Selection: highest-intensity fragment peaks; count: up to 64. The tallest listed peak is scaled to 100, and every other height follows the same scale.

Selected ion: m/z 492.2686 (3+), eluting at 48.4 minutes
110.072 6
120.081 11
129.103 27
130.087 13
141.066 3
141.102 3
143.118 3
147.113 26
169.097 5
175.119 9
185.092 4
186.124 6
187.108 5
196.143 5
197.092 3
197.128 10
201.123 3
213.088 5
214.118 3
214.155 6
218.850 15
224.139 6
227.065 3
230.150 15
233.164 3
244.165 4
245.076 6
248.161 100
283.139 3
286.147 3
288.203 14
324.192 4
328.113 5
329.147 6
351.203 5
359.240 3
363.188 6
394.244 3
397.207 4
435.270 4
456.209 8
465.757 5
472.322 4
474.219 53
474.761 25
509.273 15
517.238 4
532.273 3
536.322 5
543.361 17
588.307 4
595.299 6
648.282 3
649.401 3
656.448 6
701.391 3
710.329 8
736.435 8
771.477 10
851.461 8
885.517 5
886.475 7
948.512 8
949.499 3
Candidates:
- QLVADPDSLK(cam)GFK, 0.75
- something unlisted, 0.25
Peak assignments: 120.081 F immonium | 129.103 y1-H2O | 130.087 y1-NH3 | 147.113 y1 | 214.155 a2 | 224.139 b2-H2O | 324.192 b3-NH3 | 328.113 int. DPD | 351.203 y3 | 394.244 b4-H2O | 465.757 y8-H2O++ | 474.761 y8++ | 509.273 b5-H2O | 532.273 y9++ | 536.322 y4 | 649.401 y5 | 736.435 y6 | 851.461 y7 | 948.512 y8

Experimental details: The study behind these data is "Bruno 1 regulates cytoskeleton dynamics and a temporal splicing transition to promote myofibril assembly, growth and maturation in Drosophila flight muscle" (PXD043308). The sample was sourced from Drosophila melanogaster. Sample conditions: material: flight muscle. Digested with trypsin. Spectra were acquired by HCD fragmentation; the instrument was Q Exactive HF.